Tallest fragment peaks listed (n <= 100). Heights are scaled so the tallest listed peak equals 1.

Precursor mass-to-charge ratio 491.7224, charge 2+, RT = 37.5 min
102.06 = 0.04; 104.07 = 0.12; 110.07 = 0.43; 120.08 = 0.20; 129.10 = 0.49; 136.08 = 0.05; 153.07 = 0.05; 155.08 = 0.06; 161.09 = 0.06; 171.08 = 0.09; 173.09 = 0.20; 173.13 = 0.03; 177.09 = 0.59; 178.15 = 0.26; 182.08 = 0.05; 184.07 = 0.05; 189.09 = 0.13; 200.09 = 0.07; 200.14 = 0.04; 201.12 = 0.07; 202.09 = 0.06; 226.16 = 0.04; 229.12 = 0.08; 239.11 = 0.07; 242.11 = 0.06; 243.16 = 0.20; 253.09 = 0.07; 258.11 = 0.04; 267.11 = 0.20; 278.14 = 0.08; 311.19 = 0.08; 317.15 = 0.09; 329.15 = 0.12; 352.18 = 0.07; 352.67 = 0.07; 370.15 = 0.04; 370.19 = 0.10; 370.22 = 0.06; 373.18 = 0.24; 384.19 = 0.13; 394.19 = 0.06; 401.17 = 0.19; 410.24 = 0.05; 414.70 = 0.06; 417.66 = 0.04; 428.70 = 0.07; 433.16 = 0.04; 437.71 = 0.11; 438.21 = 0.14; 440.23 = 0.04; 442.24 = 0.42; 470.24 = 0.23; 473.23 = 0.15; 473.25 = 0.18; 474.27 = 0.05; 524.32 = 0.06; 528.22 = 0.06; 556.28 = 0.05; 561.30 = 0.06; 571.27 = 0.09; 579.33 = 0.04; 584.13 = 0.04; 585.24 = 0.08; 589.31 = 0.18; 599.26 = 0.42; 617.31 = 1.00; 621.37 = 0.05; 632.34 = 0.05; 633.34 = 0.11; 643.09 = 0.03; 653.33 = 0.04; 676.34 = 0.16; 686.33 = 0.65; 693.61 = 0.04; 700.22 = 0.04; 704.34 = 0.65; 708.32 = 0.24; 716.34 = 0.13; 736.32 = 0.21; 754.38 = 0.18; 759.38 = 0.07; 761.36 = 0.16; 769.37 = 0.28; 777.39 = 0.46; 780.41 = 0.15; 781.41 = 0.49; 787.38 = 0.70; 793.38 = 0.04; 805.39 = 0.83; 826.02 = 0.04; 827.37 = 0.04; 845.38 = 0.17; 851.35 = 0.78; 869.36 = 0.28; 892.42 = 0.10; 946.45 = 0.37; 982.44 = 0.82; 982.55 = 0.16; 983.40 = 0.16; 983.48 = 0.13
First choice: HEFNAHDL [secure, 99%]
Modifications: none | Theoretical neutral mass: 981.4304 Da | Mass error: -0.2 ppm | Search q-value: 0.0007 | Protein: Probable ATP-dependent RNA helicase DHX40 (DHX40, Q8IX18) | Organism: Homo sapiens | Neutral mass: 981.430 Da
Identified fragments: y(3) = 384.19, y(6) = 716.34, y(7) = 845.38, b(2) = 267.11, b(4) = 528.22, b(5) = 599.26, b(6) = 736.32, b(7) = 851.35, y(2)-H2O = 229.12, y(7)-H2O = 827.37, b(7)-NH3++ = 417.66, a(2) = 239.11, a(5) = 571.27, a(6) = 708.32, p = 982.44, immonium E = 102.06, immonium H = 110.07, immonium F = 120.08
Apparently also in the isolation window: RESPFSTSA (2+), giving y(2) = 177.09, y(3) = 278.14, b(3) = 373.18, b(4) = 470.24, b(5) = 617.31, b(6) = 704.34, b(7) = 805.39, b(8) = 892.42

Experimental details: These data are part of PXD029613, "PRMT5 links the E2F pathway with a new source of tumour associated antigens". The sample material stems from Homo sapiens. Conditions of this sample: strain: HCT116; material: colon cancer cells. The peptides were not produced by a protease digestion step. Mass spectrometer used: Orbitrap Fusion Lumos.